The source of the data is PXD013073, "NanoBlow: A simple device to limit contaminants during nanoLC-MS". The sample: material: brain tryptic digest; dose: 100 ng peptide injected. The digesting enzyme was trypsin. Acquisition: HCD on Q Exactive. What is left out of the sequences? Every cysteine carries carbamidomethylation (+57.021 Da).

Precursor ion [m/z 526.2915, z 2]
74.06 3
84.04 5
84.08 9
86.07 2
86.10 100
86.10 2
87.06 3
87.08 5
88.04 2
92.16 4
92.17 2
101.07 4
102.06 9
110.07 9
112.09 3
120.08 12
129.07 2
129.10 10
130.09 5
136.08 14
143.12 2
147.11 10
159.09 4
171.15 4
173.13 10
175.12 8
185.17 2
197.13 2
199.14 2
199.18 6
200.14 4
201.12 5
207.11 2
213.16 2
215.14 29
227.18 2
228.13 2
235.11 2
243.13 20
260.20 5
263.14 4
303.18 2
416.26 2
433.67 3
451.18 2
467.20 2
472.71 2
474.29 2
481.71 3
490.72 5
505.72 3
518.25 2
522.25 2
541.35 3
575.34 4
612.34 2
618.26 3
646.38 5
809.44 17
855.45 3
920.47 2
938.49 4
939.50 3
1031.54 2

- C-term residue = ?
  Lysine (K)

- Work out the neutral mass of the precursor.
  Multiplying (m/z − 1.00728) by 2 gives a neutral mass of 1050.568 Da.

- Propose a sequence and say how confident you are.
  LEYATDVLK, probability 0.99

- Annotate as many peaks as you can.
  74.06: imm T | 84.04: imm E-H2O | 84.08: imm K-NH3 | 86.10: imm L/I | 88.04: imm D | 102.06: imm E | 129.10: y(1)-H2O | 130.09: y(1)-NH3 | 136.08: imm Y | 147.11: y(1) | 185.17: int(VL-CO) | 207.11: int(YA-CO) | 213.16: int(VL) | 215.14: a(2) | 235.11: int(YA) | 243.13: b(2) | 260.20: y(2) | 451.18: int(YATD) | 474.29: y(4) | 575.34: y(5) | 646.38: y(6) | 809.44: y(7) | 920.47: y(8)-H2O | 938.49: y(8)

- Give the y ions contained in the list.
  y1, y2, y4, y5, y6, y7 and y8.

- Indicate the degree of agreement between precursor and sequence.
  The m/z calculates to 526.2871, so the error is +8.3 ppm.